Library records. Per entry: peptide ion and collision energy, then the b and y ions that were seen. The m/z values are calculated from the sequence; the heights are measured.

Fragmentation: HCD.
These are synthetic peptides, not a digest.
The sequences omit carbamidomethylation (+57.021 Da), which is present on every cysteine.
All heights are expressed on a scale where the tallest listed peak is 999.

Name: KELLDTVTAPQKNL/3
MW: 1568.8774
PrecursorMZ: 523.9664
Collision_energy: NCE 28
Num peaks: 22
132.1019 60 y1
246.1448 20 y2
258.1448 10 b2
300.1736 579 b5(2+)
335.6978 80 y6(2+)
350.6974 40 b6(2+)
371.2289 30 b3
374.2398 130 y3
400.2316 20 b7(2+)
450.7555 140 b8(2+)
484.3130 50 b4
486.2797 40 y9(2+)
502.2984 40 y4
599.3399 999 b5
670.3882 140 y6
700.3876 430 b6
719.8986 120 b13(2+)
721.3985 40 y13(2+)
771.4359 260 y7
799.4560 210 b7
900.5037 90 b8
971.5408 90 b9

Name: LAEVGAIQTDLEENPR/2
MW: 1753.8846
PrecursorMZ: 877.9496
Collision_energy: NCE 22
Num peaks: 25
175.1190 325 y1
185.1284 279 b2
272.1717 302 y2
314.1711 325 b3
386.2146 256 y3
413.2395 349 b4
470.2609 163 b5
515.2573 163 y4
541.2980 511 b6
644.2998 232 y5
654.3821 534 b7
721.3677 418 y13(2+)
757.3839 302 y6
782.4407 302 b8
785.8890 534 y14(2+)
821.4076 139 y15(2+)
872.4108 418 y7
883.4883 186 b9
973.4585 488 y8
1101.5171 999 y9
1111.5994 163 b11
1214.6012 558 y10
1285.6383 186 y11
1342.6598 813 y12
1483.7275 163 b14

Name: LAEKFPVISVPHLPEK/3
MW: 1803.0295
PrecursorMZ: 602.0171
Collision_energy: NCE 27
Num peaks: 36
147.1128 60 y1
185.1284 120 b2
312.1792 30 y5(2+)
314.1711 40 b3
343.6972 100 b6(2+)
360.7056 509 y6(2+)
373.2082 200 y3
393.2314 50 b7(2+)
410.2398 40 y7(2+)
442.2660 40 b4
449.7735 50 b8(2+)
453.7558 50 y8(2+)
486.2922 80 y4
493.2895 110 b9(2+)
510.2979 60 y9(2+)
589.3344 110 b5
608.3585 80 y11(2+)
623.3511 50 y5
659.8795 50 b12(2+)
681.8926 80 y12(2+)
686.3872 30 b6
716.4216 50 b13(2+)
720.4039 999 y6
745.9401 40 y13(2+)
785.4556 330 b7
810.4614 70 y14(2+)
819.4723 60 y7
829.4692 40 b15(2+)
845.9800 40 y15(2+)
898.5397 70 b8
906.5043 260 y8
985.5717 130 b9
1019.5884 90 y9
1084.6401 70 b10
1118.6569 10 y10
1215.7096 40 y11

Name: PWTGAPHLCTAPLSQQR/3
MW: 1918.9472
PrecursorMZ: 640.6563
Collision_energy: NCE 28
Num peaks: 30
175.1190 20 y1
284.1393 320 b2
364.7061 90 y6(2+)
374.1823 120 b7(2+)
385.1870 50 b3
430.7243 40 b8(2+)
431.2361 30 y3
510.7396 50 b9(2+)
513.2456 30 b5
518.2681 50 y4
530.7639 10 y9(2+)
561.2635 40 b10(2+)
587.3058 20 y10(2+)
596.7820 30 b11(2+)
610.2984 30 b6
631.3522 30 y5
655.8353 30 y11(2+)
704.3617 310 y12(2+)
728.4050 400 y6
739.8802 40 y13(2+)
747.3573 60 b7
768.3910 180 y14(2+)
799.4421 90 y7
818.9149 999 y15(2+)
860.4413 10 b8
900.4897 120 y8
911.9545 380 y16(2+)
1060.5204 180 y9
1173.6045 90 y10
1192.5568 20 b11

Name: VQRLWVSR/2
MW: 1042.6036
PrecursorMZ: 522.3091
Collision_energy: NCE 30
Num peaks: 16
175.1190 999 y1
228.1343 300 b2
262.1510 220 y2
342.2030 50 b5(2+)
361.2194 190 y3
384.2354 260 b3
408.7456 180 y6(2+)
435.2532 40 b7(2+)
472.7749 120 y7(2+)
497.3195 80 b4
547.2987 390 y4
660.3828 589 y5
683.3987 280 b5
782.4672 509 b6
816.4839 50 y6
869.4992 400 b7